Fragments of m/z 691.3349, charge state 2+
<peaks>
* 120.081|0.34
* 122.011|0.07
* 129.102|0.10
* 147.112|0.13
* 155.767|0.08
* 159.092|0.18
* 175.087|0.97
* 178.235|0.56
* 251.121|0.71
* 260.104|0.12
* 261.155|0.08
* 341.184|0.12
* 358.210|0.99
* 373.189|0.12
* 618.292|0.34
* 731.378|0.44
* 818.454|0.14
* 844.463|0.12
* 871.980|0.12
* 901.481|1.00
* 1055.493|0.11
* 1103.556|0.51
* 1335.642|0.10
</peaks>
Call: M(ox)FWGLIMEPNK
Assignment confidence: low, 60%
Alternative assignments: MFW(ox)GLIMEPNK (low, 40%)
Precursor neutral mass: 1380.655 Da
Peak identities, assuming the first: 147.112 (y1); 261.155 (y2); 358.210 (y3); 618.292 (y5); 731.378 (y6); 844.463 (y7); 901.481 (y8); 129.102 (y1-H2O); 341.184 (y3-NH3); 120.081 (F immonium); 159.092 (W immonium)

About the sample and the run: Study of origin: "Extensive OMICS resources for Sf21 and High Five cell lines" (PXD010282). Organisms in this study: Spodoptera frugiperda and Trichoplusia ni. Recorded for this sample: strain: High Five; material: cells; extract: tryptic peptides, high pH reversed-phase prefractionated; method: MaxQuant Andromeda peak list, HCD FTMS. The proteins underwent trypsin digestion. These are deconvoluted peaks, so an ion of higher charge, the precursor included, can appear at its 1+ m/z.